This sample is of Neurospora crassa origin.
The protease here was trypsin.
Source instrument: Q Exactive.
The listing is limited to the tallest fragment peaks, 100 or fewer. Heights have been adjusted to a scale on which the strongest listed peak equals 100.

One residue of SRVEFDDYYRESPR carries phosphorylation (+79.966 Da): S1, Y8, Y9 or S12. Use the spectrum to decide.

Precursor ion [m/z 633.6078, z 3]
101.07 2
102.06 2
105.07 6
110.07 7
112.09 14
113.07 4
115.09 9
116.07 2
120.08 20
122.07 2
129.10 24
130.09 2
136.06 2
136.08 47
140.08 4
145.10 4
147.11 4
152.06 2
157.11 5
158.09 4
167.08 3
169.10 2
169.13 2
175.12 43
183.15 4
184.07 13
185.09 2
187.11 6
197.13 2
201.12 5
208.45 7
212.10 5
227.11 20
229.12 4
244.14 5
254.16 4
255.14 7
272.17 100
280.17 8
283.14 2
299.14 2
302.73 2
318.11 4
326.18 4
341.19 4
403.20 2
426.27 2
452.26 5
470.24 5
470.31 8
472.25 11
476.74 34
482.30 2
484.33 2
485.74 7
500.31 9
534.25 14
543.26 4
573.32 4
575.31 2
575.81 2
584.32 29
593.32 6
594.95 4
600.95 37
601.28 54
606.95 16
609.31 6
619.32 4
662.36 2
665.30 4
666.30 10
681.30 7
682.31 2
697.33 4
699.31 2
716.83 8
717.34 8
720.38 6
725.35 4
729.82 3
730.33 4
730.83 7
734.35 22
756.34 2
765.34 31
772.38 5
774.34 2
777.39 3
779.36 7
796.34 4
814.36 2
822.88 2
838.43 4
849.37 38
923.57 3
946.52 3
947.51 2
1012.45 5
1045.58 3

S12 bears the modification, and the peptide is SRVEFDDYYRES[+79.9663]PR. Checked against b10++ at 666.30 and b11++ at 730.83: S12 fits, no fit for Y9. Supporting ion data: b10++ at 666.30, b11++ at 730.83 and b8 at 1012.45. Fit: S12, not Y8. S12 fits b4 at 472.25, b6 at 734.35 and b7 at 849.37; the alternative, S1, fails to.

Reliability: confident, 99%
Interpreted peaks: 175.12 is y1 +R, 272.17 is y2 +P, 244.14 is b2 +SR, 472.25 is b4 +VE, 619.32 is b5 +F, 734.35 is b6 +D, 849.37 is b7 +D, 1012.45 is b8 +Y, 666.30 is b10++ +YR, 730.83 is b11++ +E, 157.11 is y1-H2O, 158.09 is y1-NH3, 254.16 is y2-H2O, 255.14 is y2-NH3, 341.19 is y3-H3PO4, 470.24 is y4-H3PO4, 476.74 is y7-H3PO4++, 534.25 is y8-H3PO4++, 665.30 is y10-H3PO4++, 729.82 is y11-H3PO4++, 779.36 is y12-H3PO4++, 227.11 is b2-NH3, 326.18 is b3-NH3, 765.34 is b12-H3PO4++, 600.95 is precursor-H3PO4+++, 201.12 is internal-VE-CO, 229.12 is internal-VE, 102.06 is imm E, 112.09 is imm R-NH3, 120.08 is imm F, 136.08 is imm Y, 601.28 is precursor-H3PO4+++ isotope